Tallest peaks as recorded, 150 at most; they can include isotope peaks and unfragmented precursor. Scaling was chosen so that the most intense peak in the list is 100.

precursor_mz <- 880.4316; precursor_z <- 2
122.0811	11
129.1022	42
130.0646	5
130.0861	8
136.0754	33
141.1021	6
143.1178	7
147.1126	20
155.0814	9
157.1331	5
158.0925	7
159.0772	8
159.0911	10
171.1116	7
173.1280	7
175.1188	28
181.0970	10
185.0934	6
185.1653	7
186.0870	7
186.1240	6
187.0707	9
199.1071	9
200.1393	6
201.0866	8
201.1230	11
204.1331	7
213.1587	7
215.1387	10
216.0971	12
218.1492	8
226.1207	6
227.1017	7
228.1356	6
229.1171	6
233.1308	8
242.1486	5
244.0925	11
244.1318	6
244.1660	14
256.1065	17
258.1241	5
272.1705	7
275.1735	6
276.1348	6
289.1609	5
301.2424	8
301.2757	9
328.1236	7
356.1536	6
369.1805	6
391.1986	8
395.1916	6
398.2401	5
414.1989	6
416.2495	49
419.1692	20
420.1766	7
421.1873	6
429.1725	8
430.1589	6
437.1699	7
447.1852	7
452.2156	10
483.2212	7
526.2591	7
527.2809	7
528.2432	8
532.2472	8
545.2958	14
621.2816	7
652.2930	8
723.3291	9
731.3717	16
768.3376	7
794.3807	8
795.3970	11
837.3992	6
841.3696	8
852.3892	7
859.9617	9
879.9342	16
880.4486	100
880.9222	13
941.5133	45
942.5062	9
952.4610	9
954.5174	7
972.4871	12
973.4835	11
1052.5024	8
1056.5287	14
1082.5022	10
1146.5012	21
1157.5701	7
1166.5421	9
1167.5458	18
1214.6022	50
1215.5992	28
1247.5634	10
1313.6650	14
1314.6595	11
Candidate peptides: not identified

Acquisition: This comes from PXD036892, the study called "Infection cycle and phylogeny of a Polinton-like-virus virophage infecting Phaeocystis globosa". Recorded for this sample: method: Q Exactive HF. enzyme=trypsin. Which fragmentation method? HCD.